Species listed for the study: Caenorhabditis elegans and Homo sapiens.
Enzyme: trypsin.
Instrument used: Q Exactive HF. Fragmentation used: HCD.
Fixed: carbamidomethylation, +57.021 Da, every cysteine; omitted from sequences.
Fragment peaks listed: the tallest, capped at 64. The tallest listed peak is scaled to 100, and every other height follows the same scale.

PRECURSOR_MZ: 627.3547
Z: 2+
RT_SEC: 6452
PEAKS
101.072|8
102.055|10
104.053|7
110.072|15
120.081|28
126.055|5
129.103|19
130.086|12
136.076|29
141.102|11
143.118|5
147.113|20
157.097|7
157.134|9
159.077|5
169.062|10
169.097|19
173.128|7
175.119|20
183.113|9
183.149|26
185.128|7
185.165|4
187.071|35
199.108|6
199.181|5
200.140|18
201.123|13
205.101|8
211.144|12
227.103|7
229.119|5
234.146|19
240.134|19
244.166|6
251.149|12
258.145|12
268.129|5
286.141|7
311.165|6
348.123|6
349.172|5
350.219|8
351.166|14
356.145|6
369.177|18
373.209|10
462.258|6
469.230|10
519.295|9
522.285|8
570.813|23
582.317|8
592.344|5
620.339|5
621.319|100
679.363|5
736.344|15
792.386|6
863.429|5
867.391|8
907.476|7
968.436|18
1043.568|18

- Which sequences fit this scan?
  LPPEELIIDSK
P(correct): 0.99

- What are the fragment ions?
    147.113 y1+
  234.146 y2+
  349.172 y3+
  462.258 y4+
  1043.568 y9+
  522.285 y9++
  570.813 y10++
  211.144 b2+
  679.363 b6+
  129.103 y1-H2O+
  130.086 y1-NH3+
  183.149 a2+
  102.055 imm(E)

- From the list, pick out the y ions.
  y1, y2, y3, y4, y9 and y10.

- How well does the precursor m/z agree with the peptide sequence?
  Expected m/z 627.3530; deviation +2.7 ppm.

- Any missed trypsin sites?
  Zero missed sites.